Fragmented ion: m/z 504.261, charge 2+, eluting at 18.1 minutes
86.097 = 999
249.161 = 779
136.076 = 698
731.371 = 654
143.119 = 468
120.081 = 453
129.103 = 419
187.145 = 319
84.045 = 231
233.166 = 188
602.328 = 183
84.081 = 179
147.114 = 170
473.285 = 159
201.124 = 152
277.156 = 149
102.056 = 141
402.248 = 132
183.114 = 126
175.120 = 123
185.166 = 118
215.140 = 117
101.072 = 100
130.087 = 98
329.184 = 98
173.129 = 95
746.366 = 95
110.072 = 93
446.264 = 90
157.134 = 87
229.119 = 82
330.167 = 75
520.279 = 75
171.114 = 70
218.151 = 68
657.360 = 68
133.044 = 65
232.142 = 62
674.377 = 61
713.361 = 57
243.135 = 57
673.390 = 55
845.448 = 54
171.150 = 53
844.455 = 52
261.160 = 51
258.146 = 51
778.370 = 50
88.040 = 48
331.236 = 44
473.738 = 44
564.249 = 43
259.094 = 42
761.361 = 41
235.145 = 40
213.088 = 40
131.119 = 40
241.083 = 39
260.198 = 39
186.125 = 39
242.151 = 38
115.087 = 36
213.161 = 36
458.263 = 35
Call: YIEEAGIGR (confidence 0.99)
Elemental formula: C44H70N12O15
Observed mass: 1006.507 Da
Order not shown by the fragments: G6-I7
Interpreted peaks:
86.097 = 999 <immonium L/I>
249.161 = 779 <a2>
136.076 = 698 <immonium Y>
731.371 = 654 <y7>
143.119 = 468 <int GI-CO>
120.081 = 453 <none>
129.103 = 419 <none>
187.145 = 319 <none>
84.045 = 231 <immonium E-H2O>
233.166 = 188 <none>
602.328 = 183 <y6>
84.081 = 179 <none>
147.114 = 170 <none>
473.285 = 159 <y5>
201.124 = 152 <none>
277.156 = 149 <b2>
102.056 = 141 <immonium E>
402.248 = 132 <y4>
183.114 = 126 <none>
175.120 = 123 <y1>
185.166 = 118 <none>
215.140 = 117 <int IE-CO>
101.072 = 100 <none>
130.087 = 98 <none>
329.184 = 98 <none>
173.129 = 95 <none>
746.366 = 95 <none>
110.072 = 93 <none>
446.264 = 90 <none>
157.134 = 87 <none>
229.119 = 82 <none>
330.167 = 75 <none>
520.279 = 75 <none>
171.114 = 70 <int GI>
218.151 = 68 <none>
657.360 = 68 <none>
133.044 = 65 <none>
232.142 = 62 <y2>
674.377 = 61 <none>
713.361 = 57 <y7-H2O>
243.135 = 57 <int IE>
673.390 = 55 <none>
845.448 = 54 <none>
171.150 = 53 <none>
844.455 = 52 <y8>
261.160 = 51 <none>
258.146 = 51 <none>
778.370 = 50 <none>
88.040 = 48 <none>
331.236 = 44 <none>
473.738 = 44 <none>
564.249 = 43 <none>
259.094 = 42 <int EE>
761.361 = 41 <none>
235.145 = 40 <none>
213.088 = 40 <none>
131.119 = 40 <none>
241.083 = 39 <int EE-H2O>
260.198 = 39 <none>
186.125 = 39 <none>
242.151 = 38 <int AGI>
115.087 = 36 <none>
213.161 = 36 <none>
458.263 = 35 <none>

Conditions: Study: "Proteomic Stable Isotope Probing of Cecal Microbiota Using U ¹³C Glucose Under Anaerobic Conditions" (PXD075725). Experimental condition: organism: mouse cecal microbiota; treatment: 100% U-13C glucose labelling; medium: deoxygenated M9 medium with 0.3 g/L sodium thioglycolate; setting: anaerobic incubation. Protease for the digest: trypsin. Mass spectrometer Orbitrap Fusion Lumos, fragmentation HCD.